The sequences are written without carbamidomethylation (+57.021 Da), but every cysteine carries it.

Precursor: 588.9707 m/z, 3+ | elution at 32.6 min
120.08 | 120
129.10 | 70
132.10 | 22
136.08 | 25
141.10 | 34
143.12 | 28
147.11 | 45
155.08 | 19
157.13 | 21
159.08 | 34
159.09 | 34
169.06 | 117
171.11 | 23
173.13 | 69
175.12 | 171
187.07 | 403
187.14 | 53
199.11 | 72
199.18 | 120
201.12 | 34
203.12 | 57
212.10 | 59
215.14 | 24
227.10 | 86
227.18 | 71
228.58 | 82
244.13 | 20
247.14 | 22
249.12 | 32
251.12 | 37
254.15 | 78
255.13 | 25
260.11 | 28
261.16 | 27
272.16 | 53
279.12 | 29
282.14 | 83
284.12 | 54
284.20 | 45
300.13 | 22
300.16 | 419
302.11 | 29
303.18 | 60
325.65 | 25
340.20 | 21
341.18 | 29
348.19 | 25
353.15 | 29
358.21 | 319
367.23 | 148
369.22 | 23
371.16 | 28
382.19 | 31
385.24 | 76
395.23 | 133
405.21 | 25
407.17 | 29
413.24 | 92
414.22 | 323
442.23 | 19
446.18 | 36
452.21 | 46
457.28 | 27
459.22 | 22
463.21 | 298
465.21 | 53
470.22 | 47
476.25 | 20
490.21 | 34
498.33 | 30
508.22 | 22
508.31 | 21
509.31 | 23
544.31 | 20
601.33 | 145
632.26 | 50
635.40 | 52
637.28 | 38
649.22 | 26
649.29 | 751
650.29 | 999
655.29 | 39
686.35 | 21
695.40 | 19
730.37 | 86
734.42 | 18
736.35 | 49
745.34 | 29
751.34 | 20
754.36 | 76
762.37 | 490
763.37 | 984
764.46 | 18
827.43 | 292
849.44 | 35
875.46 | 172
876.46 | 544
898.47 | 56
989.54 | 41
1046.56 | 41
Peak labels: 414.22 = y8++ | 358.21 = y3+ | 827.43 = y8+ | 601.33 = y6+ | 120.08 = immonium F | 730.37 = y7+ | 754.36 = b6+ | 129.10 = y1-H2O+ | 898.47 = y9+ | 736.35 = b6-H2O+ | 147.11 = y1+ | 655.29 = b5+ | 637.28 = b5-H2O+ | 251.12 = a2+ | 490.21 = b4-H2O+ | 279.12 = b2+ | 407.17 = b3+ | 341.18 = y3-NH3+ | 261.16 = y2+ | 457.28 = y4+ | 405.21 = y8-H2O++ | 508.22 = b4+ | 340.20 = y3-H2O+ | 244.13 = y2-NH3+ | 544.31 = y5+
Hits:
- FMQTFVLAPEGSVPNK, 99%
Mods: none
Chemical formula: C81H125N19O23S
Matched intensity: 20%
Backbone bonds with an ion: 14 of 15
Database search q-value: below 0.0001
Species: Homo sapiens
Precursor neutral mass: 1763.890 Da
Stretches of unproven order: F1-M2
Further peaks fit a co-eluting peptide: EGLLLWCQR [z=2] - 175.12 = y1+ | 187.07 = b2+ | 300.16 = b3+ | 303.18 = y2+ | 413.24 = b4+ | 463.21 = y3+ | 649.29 = y4+ | 762.37 = y5+ | 875.46 = y6+

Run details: In terms of species, the sample is from Homo sapiens. Recorded for this sample: material: stress granule immunoprecipitate; genotype: FUS P525L; treatment: anti-GFP pull-down (GFP-G3BP1); stress: sodium arsenite 0.5 mM. The sample was digested using trypsin. The peptide ions were fragmented by HCD; the mass spectrometer was Orbitrap Exploris 480.